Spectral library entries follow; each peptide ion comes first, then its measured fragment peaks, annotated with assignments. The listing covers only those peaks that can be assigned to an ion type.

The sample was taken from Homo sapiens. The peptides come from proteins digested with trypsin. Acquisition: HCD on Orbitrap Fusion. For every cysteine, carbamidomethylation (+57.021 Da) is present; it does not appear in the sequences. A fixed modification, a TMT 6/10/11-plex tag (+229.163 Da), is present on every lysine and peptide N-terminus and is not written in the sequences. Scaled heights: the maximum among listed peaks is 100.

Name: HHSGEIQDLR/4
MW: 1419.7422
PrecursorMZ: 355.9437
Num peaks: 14
101.071 8 Imm-Q
102.055 6 Imm-E
110.071 100 Imm-H
158.092 14 y1-NH3
175.119 49 y1
184.118 10 b1(2+)
230.170 52 whole tag
271.176 6 y2-NH3
288.203 64 y2
324.673 8 b4(2+)
367.228 24 b1
389.195 28 b5(2+)
403.230 19 y3
514.262 25 y4-NH3
Match confidence: firm, 99%

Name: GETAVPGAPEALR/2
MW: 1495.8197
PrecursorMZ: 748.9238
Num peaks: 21
175.119 95 y1
230.170 37 whole tag
298.140 11 int. APE
359.240 20 y3
416.234 19 b2
517.282 15 b3
560.323 8 a4
568.308 10 y5-NH3
585.336 9 y5
588.319 60 b4
659.393 17 a5
687.388 100 b5
713.392 8 y7
793.422 10 y8-NH3
810.448 88 y8
841.462 8 b7
909.514 14 y9
912.500 32 b8
980.557 21 y10
1081.601 21 y11
1210.643 9 y12
Match confidence: good, 90%

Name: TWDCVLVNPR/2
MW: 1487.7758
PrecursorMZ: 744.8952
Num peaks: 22
175.119 15 y1
230.170 59 whole tag
255.145 43 y2-NH3
272.172 35 y2
303.223 16 a1
331.217 31 b1
369.188 26 y3-NH3
386.214 10 y3
485.282 12 y4
598.367 15 y5
632.325 80 b3
697.437 10 y6
735.890 26 precursor-H2O(2+)
792.356 27 b4
857.467 100 y7
863.431 12 a5
891.424 49 b5
972.494 26 y8
1004.507 63 b6
1103.575 37 b7
1158.572 43 y9
1217.618 34 b8
Match confidence: firm, 99%

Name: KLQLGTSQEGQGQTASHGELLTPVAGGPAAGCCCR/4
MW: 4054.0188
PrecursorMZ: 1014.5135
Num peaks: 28
657.913 9 b8(2+)
666.784 11 y13(2+)
712.233 11 y5
722.433 22 b9(2+)
737.403 8 b17(3+)
756.411 9 b18(3+)
783.270 12 y6
799.424 91 b19(3+)
814.971 15 b11(2+)
837.119 55 b20(3+)
874.814 35 b21(3+)
907.512 15 b13(2+)
908.500 17 b22(3+)
951.364 20 y8
958.031 10 b14(2+)
993.554 13 b15(2+)
1008.380 10 y9
1028.560 8 b16-NH3(2+)
1037.071 12 b16(2+)
1065.402 38 y10
1136.439 36 y11
1198.625 10 b19(2+)
1311.714 11 b21(2+)
1332.559 100 y13
1353.226 11 b22-H2O(2+)
1362.240 10 b22(2+)
1433.607 30 y14
1546.692 12 y15
Match confidence: firm, 99%

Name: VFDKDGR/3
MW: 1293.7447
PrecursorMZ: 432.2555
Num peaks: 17
112.087 5 Imm-R-NH3
120.081 5 Imm-F
158.092 9 y1-NH3
175.119 15 y1
215.114 7 y2-NH3
230.170 32 whole tag
232.140 100 y2
301.244 8 a1
329.238 14 b1
352.716 15 y4(2+)
473.293 9 int. DK
474.800 9 b4(2+)
476.307 6 b2
483.764 9 y6(2+)
532.313 78 b5(2+)
591.334 24 b3
735.388 7 int. FDKD
Match confidence: firm, 99%

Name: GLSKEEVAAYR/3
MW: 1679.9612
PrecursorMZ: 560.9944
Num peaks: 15
136.076 25 Imm-Y
175.119 72 y1
230.170 66 whole tag
321.156 20 y2-NH3
480.256 11 y4
487.308 24 b3
551.831 68 b6(2+)
554.992 20 precursor-H2O(3+)
579.325 21 y5
601.364 45 b7(2+)
636.882 91 b8(2+)
641.354 15 y9(2+)
672.401 100 b9(2+)
708.367 15 y6
753.925 37 b10(2+)
Match confidence: firm, 99%